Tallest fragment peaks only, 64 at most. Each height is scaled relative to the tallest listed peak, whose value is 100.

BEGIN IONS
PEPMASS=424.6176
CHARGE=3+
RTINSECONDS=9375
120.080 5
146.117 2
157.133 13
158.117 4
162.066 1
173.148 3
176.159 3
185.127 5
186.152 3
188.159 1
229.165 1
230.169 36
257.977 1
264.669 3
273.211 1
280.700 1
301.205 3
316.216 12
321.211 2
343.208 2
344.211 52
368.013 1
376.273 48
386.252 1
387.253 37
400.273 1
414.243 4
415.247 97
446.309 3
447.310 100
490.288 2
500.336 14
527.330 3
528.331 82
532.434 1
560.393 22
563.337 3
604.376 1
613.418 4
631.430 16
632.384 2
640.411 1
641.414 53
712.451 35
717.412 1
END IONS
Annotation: 376.27 (y1), 447.31 (y2), 560.39 (y3), 280.70 (y3^2), 631.43 (y4), 316.22 (y4^2), 344.21 (b1), 415.25 (b2), 528.33 (b3), 641.41 (b4), 712.45 (b5), 613.42 (y4-18), 387.25 (a2), 500.34 (a3), 157.13 (int(AL-28)), 185.13 (int(AL)), 230.17 (intact tag)
Shortlist: {"[TMT6plex]-NALLALAK[TMT6plex]": "99%"}
Precursor error: -5.4 ppm | Explained intensity: 91% | Bond coverage: 7 of 7 | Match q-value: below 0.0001 | Organism: Rattus norvegicus | Measured neutral mass: 1270.831 Da

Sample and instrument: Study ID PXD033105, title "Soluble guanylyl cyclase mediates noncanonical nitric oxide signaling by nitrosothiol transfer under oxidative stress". Species in the dataset: Mus musculus and Rattus norvegicus. Digested with trypsin. Note that the instrument was Q Exactive HF.